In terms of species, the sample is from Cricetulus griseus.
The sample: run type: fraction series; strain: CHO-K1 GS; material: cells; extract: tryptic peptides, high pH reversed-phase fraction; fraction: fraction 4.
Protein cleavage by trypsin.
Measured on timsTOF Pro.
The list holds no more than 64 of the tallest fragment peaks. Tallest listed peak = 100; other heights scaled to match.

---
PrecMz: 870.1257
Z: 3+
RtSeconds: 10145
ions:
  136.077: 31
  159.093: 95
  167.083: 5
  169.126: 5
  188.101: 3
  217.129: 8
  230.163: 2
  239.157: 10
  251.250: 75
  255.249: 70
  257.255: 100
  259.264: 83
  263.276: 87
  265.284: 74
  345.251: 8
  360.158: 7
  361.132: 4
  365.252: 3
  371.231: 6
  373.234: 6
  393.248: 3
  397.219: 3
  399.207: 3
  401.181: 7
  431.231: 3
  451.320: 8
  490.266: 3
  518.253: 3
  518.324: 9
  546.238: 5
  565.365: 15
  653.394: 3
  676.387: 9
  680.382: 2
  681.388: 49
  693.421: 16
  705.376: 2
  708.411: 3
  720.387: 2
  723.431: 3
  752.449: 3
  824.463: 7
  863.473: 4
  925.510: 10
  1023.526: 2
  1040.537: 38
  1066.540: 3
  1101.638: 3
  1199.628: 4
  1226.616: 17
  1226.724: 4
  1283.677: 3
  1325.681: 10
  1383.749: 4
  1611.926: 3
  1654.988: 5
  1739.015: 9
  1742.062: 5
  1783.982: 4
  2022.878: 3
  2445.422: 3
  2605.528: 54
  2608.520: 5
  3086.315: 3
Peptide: [TMTpro]-NVYPFDWVIMNTMQNK[TMTpro], probability 99%
Modifications: a TMTpro tag on the N-terminus and a TMTpro tag on K16; Elemental formula: C107[13C]14H184N24[15N]4O31S2; Calculated monoisotopic mass: 2607.3475 Da; Mass error: +3.0 ppm; Intensity explained: 32%; Bond coverage: 10 of 15; Stretches of unproven order: N1-V2, P4-F5, I9-T12
Identified fragments: 136.077 (immonium Y), 159.093 (immonium W), 360.158 (int PFD), 401.181 (int DWV), 451.320 (y1), 518.324 (b2), 546.238 (int PFDW), 565.365 (y2), 653.394 (a3), 681.388 (b3), 693.421 (y3), 824.463 (y4), 925.510 (b5), 1040.537 (b6), 1226.616 (b7), 1283.677 (y8), 1325.681 (b8)